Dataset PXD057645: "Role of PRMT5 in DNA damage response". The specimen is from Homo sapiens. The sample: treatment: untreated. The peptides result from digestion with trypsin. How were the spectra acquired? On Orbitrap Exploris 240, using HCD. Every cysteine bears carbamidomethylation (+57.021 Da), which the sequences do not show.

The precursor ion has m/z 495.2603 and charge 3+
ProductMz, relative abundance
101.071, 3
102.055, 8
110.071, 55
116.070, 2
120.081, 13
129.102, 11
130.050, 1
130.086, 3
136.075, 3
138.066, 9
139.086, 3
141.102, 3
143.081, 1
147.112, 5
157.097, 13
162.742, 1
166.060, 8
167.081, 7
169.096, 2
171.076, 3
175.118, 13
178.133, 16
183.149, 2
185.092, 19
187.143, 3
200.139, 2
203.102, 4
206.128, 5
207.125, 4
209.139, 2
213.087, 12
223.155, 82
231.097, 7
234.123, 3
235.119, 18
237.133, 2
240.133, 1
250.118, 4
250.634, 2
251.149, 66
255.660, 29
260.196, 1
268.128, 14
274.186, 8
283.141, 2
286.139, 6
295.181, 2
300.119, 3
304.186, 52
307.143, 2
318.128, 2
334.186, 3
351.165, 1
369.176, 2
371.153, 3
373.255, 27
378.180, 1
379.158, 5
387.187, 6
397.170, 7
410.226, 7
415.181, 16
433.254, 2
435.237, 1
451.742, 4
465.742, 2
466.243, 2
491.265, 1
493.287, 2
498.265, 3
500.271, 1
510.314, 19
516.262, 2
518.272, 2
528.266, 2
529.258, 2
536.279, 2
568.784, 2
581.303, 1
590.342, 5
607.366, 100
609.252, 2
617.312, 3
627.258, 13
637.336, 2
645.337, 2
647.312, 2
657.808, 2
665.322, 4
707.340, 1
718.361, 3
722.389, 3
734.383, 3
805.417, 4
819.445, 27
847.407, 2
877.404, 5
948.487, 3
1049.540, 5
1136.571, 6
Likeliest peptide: HLPSTEPDPHVVR (prob. 99%)
Modifications: none | Theoretical neutral mass: 1482.7579 Da | Share of listed intensity explained: 80% | Bonds covered: 11 of 12 | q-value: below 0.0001 | From protein: Heterogeneous nuclear ribonucleoprotein U-like protein 1 (HNRNPUL1, Q9BUJ2) | Species: Homo sapiens | Measured neutral mass: 1482.759 Da | Order not shown by the fragments: H1-L2
Explained peaks:
175.118 y1 +R
274.186 y2 +V
373.255 y3 +V
510.314 y4 +H
255.660 y4^2
607.366 y5 +P
304.186 y5^2
722.389 y6 +D
819.445 y7 +P
410.226 y7^2
948.487 y8 +E
1049.540 y9 +T
1136.571 y10 +S
568.784 y10^2
617.312 y11^2 +P
251.149 b2 +HL
435.237 b4 +PS
536.279 b5 +T
665.322 b6 +E
877.404 b8 +PD
493.287 y4-NH3
590.342 y5-NH3
465.742 y8-H2O^2
516.262 y9-H2O^2
518.272 b5-H2O
647.312 b6-H2O
223.155 a2
157.097 PS-CO internal
167.081 PS-H2O internal
185.092 PS internal
203.102 TE-CO internal
207.125 PH-CO internal
209.139 HV-CO internal
213.087 PD internal
231.097 TE internal
235.119 PH internal
237.133 HV internal
268.128 PST-H2O internal
286.139 PST internal
300.119 STE-H2O internal
318.128 STE internal
334.186 PHV internal
415.181 PSTE internal
433.254 PHVV internal
627.258 PSTEPD internal
645.337 PDPHVV internal
102.055 immonium E
110.071 immonium H
466.243 y8-H2O^2 isotope